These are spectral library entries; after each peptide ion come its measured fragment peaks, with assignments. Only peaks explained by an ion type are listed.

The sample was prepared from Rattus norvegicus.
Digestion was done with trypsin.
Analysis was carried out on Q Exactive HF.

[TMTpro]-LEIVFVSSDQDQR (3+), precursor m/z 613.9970
[120.08,100] F immonium
[175.12,11] y(1)
[286.15,5] y(2)-NH3
[303.18,31] y(2)
[305.21,16] intact tag
[390.30,9] a(1)
[418.30,36] b(1)
[546.26,17] y(4)
[547.34,53] b(2)
[632.43,8] a(3)
[660.43,81] b(3)
[661.29,10] y(5)
[731.50,6] a(4)
[748.32,20] y(6)
[759.49,77] b(4)
[835.35,69] y(7)
[906.56,24] b(5)
[934.42,24] y(8)
[1081.49,22] y(9)
Assignment confidence: 99%

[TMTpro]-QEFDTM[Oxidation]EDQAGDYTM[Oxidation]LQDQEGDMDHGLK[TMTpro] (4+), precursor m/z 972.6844
[110.07,13] H immonium
[120.08,17] F immonium
[136.08,24] Y immonium
[244.09,17] int DQ
[249.09,15] int TM[Oxidation]
[277.09,11] int M[Oxidation]E
[305.21,12] intact tag
[392.11,8] int M[Oxidation]ED
[433.27,34] b(1)
[451.32,40] y(1)
[534.32,7] a(2)
[562.32,61] b(2)
[564.40,14] y(2)
[621.43,57] y(3)
[681.39,13] a(3)
[709.39,45] b(3)
[758.48,52] y(4)
[824.41,100] b(4)
[873.51,18] y(5)
[897.46,7] a(5)
[907.45,42] b(5)-H2O
[925.46,62] b(5)
[1004.55,21] y(6)
[1008.50,11] b(6)-CH4SO
[1054.48,17] b(6)-H2O
[1072.49,23] b(6)
[1119.58,7] y(7)
[1137.54,10] b(7)-CH4SO
[1176.60,37] y(8)
[1201.54,13] b(7)
[1252.57,26] b(8)-CH4SO
[1287.63,7] y(9)-H2O
[1298.55,9] b(8)-H2O
[1305.64,18] y(9)
[1316.57,17] b(8)
[1380.63,9] b(9)-CH4SO
[1416.68,25] y(10)-NH3
[1433.70,11] y(10)
[1451.66,7] b(10)-CH4SO
[1515.66,14] b(10)
[1548.73,33] y(11)
[1659.76,28] y(12)-NH3
[1676.79,13] y(12)
[1789.87,21] y(13)
[1872.91,11] y(14)-CH4SO
[1973.95,8] y(15)-CH4SO
Assignment confidence: 99%

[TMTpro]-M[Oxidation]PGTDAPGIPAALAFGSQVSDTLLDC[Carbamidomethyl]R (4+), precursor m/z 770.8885
[120.08,75] F immonium
[141.10,13] int AP-CO
[155.08,33] int PG
[169.10,25] int AP
[175.12,9] y(1)
[216.10,7] int SQ
[240.13,46] int PAA
[268.17,9] int PGI
[305.21,11] intact tag
[335.15,72] y(2)
[353.22,19] int IPAA
[371.16,25] int PGTD
[450.18,14] y(3)
[452.25,100] b(1)
[507.29,9] int PGIPAA
[563.26,20] y(4)
[571.32,8] int PAALAF
[606.32,15] b(3)
[676.35,13] y(5)
[707.37,14] b(4)
[758.40,17] b(5)-CH4SO
[777.39,40] y(6)
[804.39,20] b(5)-H2O
[822.40,48] b(5)
[829.44,17] b(6)-CH4SO
[875.43,20] b(6)-H2O
[892.42,17] y(7)
[893.44,71] b(6)
[979.45,82] y(8)
[983.51,10] b(8)-CH4SO
[1029.50,12] b(8)-H2O
[1047.51,33] b(8)
[1078.52,35] y(9)
[1096.60,7] b(9)-CH4SO
[1142.58,16] b(9)-H2O
[1160.59,22] b(9)
[1293.61,10] y(11)
[1350.63,32] y(12)
[1497.70,23] y(13)
[1568.74,18] y(14)
Assignment confidence: 99%